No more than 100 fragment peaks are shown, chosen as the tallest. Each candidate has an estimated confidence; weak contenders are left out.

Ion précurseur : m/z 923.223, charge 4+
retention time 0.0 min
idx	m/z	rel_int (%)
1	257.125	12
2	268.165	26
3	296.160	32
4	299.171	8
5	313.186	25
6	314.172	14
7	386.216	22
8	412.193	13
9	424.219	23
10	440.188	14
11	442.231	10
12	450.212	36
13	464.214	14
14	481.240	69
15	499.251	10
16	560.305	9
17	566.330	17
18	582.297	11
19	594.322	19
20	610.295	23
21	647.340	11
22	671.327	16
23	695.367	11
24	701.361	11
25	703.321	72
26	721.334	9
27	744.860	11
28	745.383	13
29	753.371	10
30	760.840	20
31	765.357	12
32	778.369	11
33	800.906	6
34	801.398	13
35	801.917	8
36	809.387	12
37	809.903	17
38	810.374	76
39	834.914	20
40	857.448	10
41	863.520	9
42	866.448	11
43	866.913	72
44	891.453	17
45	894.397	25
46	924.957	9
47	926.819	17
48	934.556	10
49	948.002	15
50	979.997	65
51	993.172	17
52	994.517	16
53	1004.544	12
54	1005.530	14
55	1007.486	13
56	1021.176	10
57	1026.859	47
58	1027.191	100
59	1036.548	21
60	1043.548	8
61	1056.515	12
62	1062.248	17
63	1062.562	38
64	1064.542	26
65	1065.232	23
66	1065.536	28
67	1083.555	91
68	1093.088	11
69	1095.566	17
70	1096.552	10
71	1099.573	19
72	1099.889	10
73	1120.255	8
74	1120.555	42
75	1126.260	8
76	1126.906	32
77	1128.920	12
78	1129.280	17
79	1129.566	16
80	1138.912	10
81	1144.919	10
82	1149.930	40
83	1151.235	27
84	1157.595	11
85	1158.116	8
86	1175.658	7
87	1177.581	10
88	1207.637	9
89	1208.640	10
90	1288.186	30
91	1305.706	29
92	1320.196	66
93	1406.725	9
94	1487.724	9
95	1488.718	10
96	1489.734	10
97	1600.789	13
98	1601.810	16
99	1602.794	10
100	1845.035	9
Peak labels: 450.212 y3+ | 765.357 y6+ | 894.397 y7+ | 703.321 y11++ | 760.840 y12++ | 810.374 y13++ | 866.913 y14++ | 979.997 y16++ | 1036.548 y17++ | 1093.088 y18++ | 1157.595 y19++ | 1320.196 y22++ | 993.172 y25+++ | 1026.859 y26+++ | 1064.542 y27+++ | 1083.555 y28+++ | 1126.260 y29+++ | 1149.930 y30+++ | 314.172 b3+ | 442.231 b4+ | 499.251 b5+ | 753.371 b14++ | 809.903 b15++ | 866.448 b16++ | 1207.637 b22++ | 386.216 y3-CH4SO+ | 701.361 y6-CH4SO+ | 671.327 y11-CH4SO++ | 778.369 y13-CH4SO++ | 834.914 y14-CH4SO++ | 948.002 y16-CH4SO++ | 1004.544 y17-CH4SO++ | 1288.186 y22-CH4SO++ | 296.160 b3-H2O+ | 424.219 b4-H2O+ | 481.240 b5-H2O+ | 594.322 b6-H2O+ | 695.367 b7-H2O+ | 1487.724 b14-H2O+ | 1488.718 b14-NH3+ | 744.860 b14-NH3++ | 1600.789 b15-H2O+ | 1601.810 b15-NH3+ | 800.906 b15-H2O++ | 801.398 b15-NH3++ | 857.448 b16-H2O++ | 257.125 internal AQG | 299.171 internal QGI | 313.186 internal LAQ | 440.188 internal TSNH | 1027.191 y26+++ iso1
Possible identities:
#1 ELAQGITSNHPEVELIILLVDERPEEVTDM[+15.9949]QR (99%)
Chemical formula: C158H261N43O56S | Calculated monoisotopic mass: 3688.8618 Da | Explained intensity: 64% | Taxon: Helicobacter pylori | Observed mass: 3688.863 Da | Order not fixed by the main ion series: E1-L2, S8-H10, P11-V13, R23-E25, V27-D29, M30-R32

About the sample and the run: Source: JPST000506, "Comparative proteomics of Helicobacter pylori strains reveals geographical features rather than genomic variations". Conditions of this sample: organism: Helicobacter pylori. Digestion: trypsin.